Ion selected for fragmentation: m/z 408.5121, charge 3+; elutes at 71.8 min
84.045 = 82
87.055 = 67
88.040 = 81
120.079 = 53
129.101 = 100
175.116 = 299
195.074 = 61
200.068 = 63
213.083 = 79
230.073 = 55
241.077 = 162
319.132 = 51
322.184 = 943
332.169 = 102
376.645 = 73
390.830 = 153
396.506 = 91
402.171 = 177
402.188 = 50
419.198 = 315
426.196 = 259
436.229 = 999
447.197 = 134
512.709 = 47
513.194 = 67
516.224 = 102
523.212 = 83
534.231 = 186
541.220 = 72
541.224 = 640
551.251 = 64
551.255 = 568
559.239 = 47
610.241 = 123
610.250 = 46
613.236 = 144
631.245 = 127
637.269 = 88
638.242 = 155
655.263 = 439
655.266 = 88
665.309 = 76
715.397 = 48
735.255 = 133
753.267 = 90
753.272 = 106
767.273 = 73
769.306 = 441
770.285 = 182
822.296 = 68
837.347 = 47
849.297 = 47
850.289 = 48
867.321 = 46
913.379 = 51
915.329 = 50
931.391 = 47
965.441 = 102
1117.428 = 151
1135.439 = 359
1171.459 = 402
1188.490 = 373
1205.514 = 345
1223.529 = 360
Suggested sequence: EEKGDNDNFR
Match probability: 0.99
Next best: none close
Formula: C49H74N16O21; Source protein: Urease subunit beta (ureB, P69996); Position in protein: 392-401; Species: Helicobacter pylori; Residues the ladder does not order: G4-D5
Annotation:
84.045 = 82 (imm(E-H2O))
87.055 = 67 (imm(N))
88.040 = 81 (imm(D))
120.079 = 53 (imm(F))
129.101 = 100 (unassigned)
175.116 = 299 (y1)
195.074 = 61 (unassigned)
200.068 = 63 (unassigned)
213.083 = 79 (unassigned)
230.073 = 55 (unassigned)
241.077 = 162 (unassigned)
319.132 = 51 (unassigned)
322.184 = 943 (y2)
332.169 = 102 (unassigned)
376.645 = 73 (unassigned)
390.830 = 153 (unassigned)
396.506 = 91 (unassigned)
402.171 = 177 (unassigned)
402.188 = 50 (unassigned)
419.198 = 315 (y3-NH3)
426.196 = 259 (b4-H2O)
436.229 = 999 (y3)
447.197 = 134 (unassigned)
512.709 = 47 (unassigned)
513.194 = 67 (unassigned)
516.224 = 102 (unassigned)
523.212 = 83 (unassigned)
534.231 = 186 (y4-NH3)
541.220 = 72 (unassigned)
541.224 = 640 (b5-H2O)
551.251 = 64 (unassigned)
551.255 = 568 (y4)
559.239 = 47 (b5)
610.241 = 123 (unassigned)
610.250 = 46 (unassigned)
613.236 = 144 (unassigned)
631.245 = 127 (unassigned)
637.269 = 88 (unassigned)
638.242 = 155 (unassigned)
655.263 = 439 (unassigned)
655.266 = 88 (b6-H2O)
665.309 = 76 (y5)
715.397 = 48 (unassigned)
735.255 = 133 (unassigned)
753.267 = 90 (unassigned)
753.272 = 106 (unassigned)
767.273 = 73 (unassigned)
769.306 = 441 (unassigned)
770.285 = 182 (b7-H2O)
822.296 = 68 (unassigned)
837.347 = 47 (y7)
849.297 = 47 (unassigned)
850.289 = 48 (unassigned)
867.321 = 46 (unassigned)
913.379 = 51 (unassigned)
915.329 = 50 (unassigned)
931.391 = 47 (unassigned)
965.441 = 102 (y8)
1117.428 = 151 (unassigned)
1135.439 = 359 (unassigned)
1171.459 = 402 (unassigned)
1188.490 = 373 (unassigned)
1205.514 = 345 (unassigned)
1223.529 = 360 (precursor)

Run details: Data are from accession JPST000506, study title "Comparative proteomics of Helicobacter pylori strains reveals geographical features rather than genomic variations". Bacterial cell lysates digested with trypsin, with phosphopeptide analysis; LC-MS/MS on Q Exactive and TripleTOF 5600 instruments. Experimental condition: organism: Helicobacter pylori. Proteins were proteolysed with trypsin.